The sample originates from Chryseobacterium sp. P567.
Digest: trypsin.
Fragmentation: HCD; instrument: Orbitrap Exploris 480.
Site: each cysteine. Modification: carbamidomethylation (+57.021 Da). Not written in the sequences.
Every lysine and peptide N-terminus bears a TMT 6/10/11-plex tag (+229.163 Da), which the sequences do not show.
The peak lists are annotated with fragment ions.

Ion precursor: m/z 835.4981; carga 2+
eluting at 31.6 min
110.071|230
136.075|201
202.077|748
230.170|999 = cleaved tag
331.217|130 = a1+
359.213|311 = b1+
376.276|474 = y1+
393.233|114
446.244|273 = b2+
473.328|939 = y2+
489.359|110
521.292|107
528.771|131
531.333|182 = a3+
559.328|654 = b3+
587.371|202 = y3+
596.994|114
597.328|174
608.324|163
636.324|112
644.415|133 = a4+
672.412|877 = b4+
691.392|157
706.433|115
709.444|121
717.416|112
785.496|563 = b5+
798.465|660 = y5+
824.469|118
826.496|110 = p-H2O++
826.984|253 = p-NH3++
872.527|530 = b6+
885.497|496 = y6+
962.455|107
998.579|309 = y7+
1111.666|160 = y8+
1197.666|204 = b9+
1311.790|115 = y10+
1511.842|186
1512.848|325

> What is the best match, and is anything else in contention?
1. ESLILSPNNPK, 0.99

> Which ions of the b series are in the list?
b1, b2, b3, b4, b5, b6 and b9.

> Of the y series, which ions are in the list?
y1, y2, y3, y5, y6, y7, y8 and y10.